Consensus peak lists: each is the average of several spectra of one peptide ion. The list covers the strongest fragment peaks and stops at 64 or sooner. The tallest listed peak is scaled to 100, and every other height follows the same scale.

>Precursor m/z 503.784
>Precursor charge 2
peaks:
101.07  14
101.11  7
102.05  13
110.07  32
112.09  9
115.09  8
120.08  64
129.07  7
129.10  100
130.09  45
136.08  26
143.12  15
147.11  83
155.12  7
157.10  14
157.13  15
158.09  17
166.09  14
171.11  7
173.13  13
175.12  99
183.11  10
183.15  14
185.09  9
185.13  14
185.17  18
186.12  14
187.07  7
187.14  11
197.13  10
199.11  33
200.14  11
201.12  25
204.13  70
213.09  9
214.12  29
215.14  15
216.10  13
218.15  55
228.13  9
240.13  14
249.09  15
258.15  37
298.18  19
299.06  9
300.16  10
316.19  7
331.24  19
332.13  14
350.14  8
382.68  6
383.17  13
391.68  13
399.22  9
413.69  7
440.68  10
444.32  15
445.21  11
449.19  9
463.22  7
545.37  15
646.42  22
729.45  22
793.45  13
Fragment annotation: [(147.11, "y1"), (218.15, "y2"), (331.24, "y3"), (444.32, "y4"), (545.37, "y5"), (646.42, "y6"), (793.45, "y7"), (214.12, "b3"), (129.10, "y1-H2O"), (130.09, "y1-NH3"), (200.14, "y2-H2O"), (201.12, "y2-NH3"), (729.45, "y7-CH4SO"), (186.12, "a3"), (298.18, "internal TTL-H2O"), (316.19, "internal TTL"), (332.13, "internal M[+15.9949]TT-H2O"), (350.14, "internal M[+15.9949]TT"), (463.22, "internal M[+15.9949]TTL"), (101.11, "imm. K")]
Proposed sequence: GGVM[+15.9949]TTLIAK
Conf.: 0.99
Also possible: none in contention
Matched intensity: 41%
Source protein: Chaperone protein DnaK (dnaK, P0A6Y8)
Position in protein: 405-414
Order taken from the database: G1-V3

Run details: The sample is from Escherichia coli. The fragmentation method was HCD.